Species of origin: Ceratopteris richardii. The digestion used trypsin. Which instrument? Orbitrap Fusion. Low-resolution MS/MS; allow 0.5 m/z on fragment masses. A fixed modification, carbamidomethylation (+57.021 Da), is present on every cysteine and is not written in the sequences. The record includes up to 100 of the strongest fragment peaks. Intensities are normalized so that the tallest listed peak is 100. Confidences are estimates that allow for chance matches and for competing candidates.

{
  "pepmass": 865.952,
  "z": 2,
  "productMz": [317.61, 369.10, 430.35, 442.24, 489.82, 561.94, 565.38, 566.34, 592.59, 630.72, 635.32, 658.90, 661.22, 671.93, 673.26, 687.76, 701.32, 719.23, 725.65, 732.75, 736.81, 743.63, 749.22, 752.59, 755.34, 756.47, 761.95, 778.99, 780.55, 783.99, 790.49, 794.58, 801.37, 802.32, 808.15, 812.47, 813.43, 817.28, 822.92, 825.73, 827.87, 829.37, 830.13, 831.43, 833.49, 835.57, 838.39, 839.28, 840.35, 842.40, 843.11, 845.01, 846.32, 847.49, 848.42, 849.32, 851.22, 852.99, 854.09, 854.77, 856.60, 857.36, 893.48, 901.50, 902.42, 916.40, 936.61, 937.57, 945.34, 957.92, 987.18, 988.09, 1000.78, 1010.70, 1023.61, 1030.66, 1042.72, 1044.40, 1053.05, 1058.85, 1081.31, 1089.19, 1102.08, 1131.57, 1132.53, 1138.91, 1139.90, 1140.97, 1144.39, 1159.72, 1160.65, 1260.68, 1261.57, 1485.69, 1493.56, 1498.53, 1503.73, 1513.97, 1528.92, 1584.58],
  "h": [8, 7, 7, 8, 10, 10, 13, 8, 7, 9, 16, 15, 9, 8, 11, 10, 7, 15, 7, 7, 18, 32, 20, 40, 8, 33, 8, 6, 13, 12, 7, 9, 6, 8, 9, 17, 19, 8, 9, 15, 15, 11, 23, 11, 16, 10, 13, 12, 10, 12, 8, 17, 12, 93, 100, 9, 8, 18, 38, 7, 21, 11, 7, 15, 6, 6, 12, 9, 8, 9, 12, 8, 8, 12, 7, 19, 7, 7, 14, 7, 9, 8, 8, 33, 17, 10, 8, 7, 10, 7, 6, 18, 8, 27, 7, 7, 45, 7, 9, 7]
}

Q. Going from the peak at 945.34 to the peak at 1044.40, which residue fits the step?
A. Gap of 99.06 observed, consistent with residue mass 99.07 for valine (V).

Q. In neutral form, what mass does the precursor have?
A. It comes to 1729.889 Da, via (m/z − 1.00728) × 2.

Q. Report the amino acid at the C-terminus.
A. It is lysine (K).

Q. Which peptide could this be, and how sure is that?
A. VQGWETEDVKEIAVK
Certainty: near certain
Could also be: n/a

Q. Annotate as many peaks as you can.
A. 430.35: y4, 901.50: y8, 1030.66: y9, 1131.57: y10, 1260.68: y11, 1503.73: y13, 752.59: y13++, 701.32: b6, 945.34: b8, 1044.40: b9, 1485.69: b13, 442.24: y8-H2O++, 673.26: a6, 802.32: a7, 743.63: b13++ or y13-H2O++, 902.42: y8 isotope, 1132.53: y10 isotope, 1261.57: y11 isotope

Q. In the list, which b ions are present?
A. b6, b8, b9 and b13.

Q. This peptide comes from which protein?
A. Adenosine kinase (KP509_22G070900, A0A8T2S685), residues 233 to 247.

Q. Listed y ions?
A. y4, y8, y9, y10, y11 and y13.